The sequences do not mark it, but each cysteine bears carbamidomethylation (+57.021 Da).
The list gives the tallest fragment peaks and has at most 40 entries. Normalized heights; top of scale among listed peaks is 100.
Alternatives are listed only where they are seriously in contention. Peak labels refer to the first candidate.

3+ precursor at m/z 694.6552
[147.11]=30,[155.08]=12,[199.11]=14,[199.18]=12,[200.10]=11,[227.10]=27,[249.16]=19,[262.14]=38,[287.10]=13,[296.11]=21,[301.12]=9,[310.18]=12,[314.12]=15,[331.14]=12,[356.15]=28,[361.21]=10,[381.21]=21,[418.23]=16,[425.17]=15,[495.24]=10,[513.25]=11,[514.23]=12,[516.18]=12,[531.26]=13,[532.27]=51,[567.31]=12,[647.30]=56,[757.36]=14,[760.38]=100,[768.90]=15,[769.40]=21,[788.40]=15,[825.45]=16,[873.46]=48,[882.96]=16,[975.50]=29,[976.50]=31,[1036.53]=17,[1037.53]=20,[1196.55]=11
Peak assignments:
y(1)	147.11
y(2)	262.14
y(3)	361.21
y(4)	418.23
y(5)	532.27
y(6)	647.30
y(7)	760.38
y(8)	873.46
y(9)	1036.53
y(10)	1196.55
b(2)	200.10
b(3)	331.14
b(5)	531.26
b(7)	757.36
b(3)-NH3	314.12
b(5)-H2O	513.25
b(5)-NH3	514.23
internal PE-CO	199.11
internal PE	227.10
internal DNG	287.10
internal PEE	356.15
internal PEEC	516.18
y(9) isotope	1037.53
Match: QAMLSPEECYILDNGVDK
Chance of being right: 99%
Other candidates: none close
Monoisotopic mass: 2080.9445 Da
Precursor error: -0.4 ppm
Backbone bonds with an ion: 14 of 17
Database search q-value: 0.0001
Protein: Scinderin like b (scinlb, A0A671XT38)
Location: 320-337
Observed mass: 2080.944 Da
Stretches of unproven order: Q1-A2, L4-S5, P6-E7

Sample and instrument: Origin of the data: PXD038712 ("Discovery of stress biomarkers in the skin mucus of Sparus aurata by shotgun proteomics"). Sample: Sparus aurata. Sample conditions: material: skin mucus; treatment: hypoxia. Peptides were generated by digestion with trypsin. Mass spectrometer used: Q Exactive.